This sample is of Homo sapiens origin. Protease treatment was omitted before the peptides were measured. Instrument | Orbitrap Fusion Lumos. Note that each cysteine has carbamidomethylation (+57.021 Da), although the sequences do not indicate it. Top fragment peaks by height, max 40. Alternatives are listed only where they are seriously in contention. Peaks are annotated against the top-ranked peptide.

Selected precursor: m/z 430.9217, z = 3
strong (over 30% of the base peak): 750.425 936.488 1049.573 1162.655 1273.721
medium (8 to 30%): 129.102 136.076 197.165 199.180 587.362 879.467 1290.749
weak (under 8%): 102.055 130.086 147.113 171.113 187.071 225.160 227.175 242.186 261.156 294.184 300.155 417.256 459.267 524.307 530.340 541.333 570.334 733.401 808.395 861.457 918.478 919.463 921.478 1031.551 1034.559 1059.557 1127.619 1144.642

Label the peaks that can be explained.
y1: 147.113
y2: 261.156
y3: 417.256
y4: 530.340
y5: 587.362
y5++: 294.184
y6: 750.425
y7: 879.467
y8: 936.488
y9: 1049.573
y10: 1162.655
b2: 242.186
b5: 541.333
b10: 1144.642
y1-H2O: 129.102
y1-NH3: 130.086
y5-NH3: 570.334
y6-NH3: 733.401
y7-H2O: 861.457
y8-H2O: 918.478
y8-NH3: 919.463
b2-NH3: 225.160
b5-NH3: 524.307
b10-NH3: 1127.619
precursor: 1290.749
internal IG: 171.113
internal GE: 187.071
internal LI-CO: 199.180
internal LI: 227.175
internal IGE: 300.155
imm. E: 102.055
imm. Y: 136.076

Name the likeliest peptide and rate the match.
KLIGEYGLRNK
Match probability: 0.99
Competing matches: none in contention